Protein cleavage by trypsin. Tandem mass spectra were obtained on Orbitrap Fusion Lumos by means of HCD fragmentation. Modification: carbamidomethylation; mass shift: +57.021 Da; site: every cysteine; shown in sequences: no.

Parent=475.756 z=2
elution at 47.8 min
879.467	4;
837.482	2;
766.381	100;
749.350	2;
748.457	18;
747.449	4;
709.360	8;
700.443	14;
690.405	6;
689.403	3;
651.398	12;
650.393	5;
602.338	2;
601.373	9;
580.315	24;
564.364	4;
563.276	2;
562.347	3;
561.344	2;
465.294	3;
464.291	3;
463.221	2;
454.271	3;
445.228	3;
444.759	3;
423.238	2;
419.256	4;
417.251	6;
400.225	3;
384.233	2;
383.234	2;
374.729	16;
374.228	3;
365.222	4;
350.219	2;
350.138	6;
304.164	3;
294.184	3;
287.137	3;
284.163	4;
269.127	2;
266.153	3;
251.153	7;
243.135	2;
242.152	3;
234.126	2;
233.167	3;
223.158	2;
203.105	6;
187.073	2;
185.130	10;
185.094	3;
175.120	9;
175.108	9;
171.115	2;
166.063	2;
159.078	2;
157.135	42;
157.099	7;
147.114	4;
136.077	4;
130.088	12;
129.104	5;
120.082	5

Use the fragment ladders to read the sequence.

With a charge of 2+, the precursor at m/z 475.756 amounts to 949.497 Da as a neutral molecule.

In the y series, reading runs from the C-terminus and begins at water plus a proton (19.018):
y1 175.120: +156.102 = R
y2 304.164: +129.044 = E
y3 417.251: +113.087 = L/I
y4 580.315: +163.064 = Y
y5 709.360: +129.045 = E
y6 766.381: +57.021 = G
y7 879.467: +113.086 = L/I
Last y -> MH+ (whole peptide): 71.04 = A

b-ion series, N-terminus onward, starting at 1.007 (a proton):
b2 185.130: +184.123 = a gap that fits A + L/I (order open)
b3 242.152: +57.022 = G

The peptide in the match is ALGEYLER, at 949.487 Da by calculation. Caveat: nothing in these steps tells L from I.

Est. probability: 99%
Annotated peaks: [(175.120, "y1"), (304.164, "y2"), (417.251, "y3"), (580.315, "y4"), (709.360, "y5"), (766.381, "y6"), (879.467, "y7"), (185.130, "b2"), (242.152, "b3"), (287.137, "y2-17"), (400.225, "y3-17"), (749.350, "y6-17"), (157.135, "a2"), (159.078, "GE-28 internal"), (171.115, "LG internal"), (187.073, "GE internal"), (243.135, "LE internal"), (350.138, "GEY internal"), (463.221, "LGEY internal"), (136.077, "imm(Y)")]
Probably co-isolated: TTPSVVAFK, charge 2, m/z 475.28; its peaks: y1 147.114, b2 203.105, y2 294.184, y3 365.222, y4 464.291, y6 650.393, y7 747.449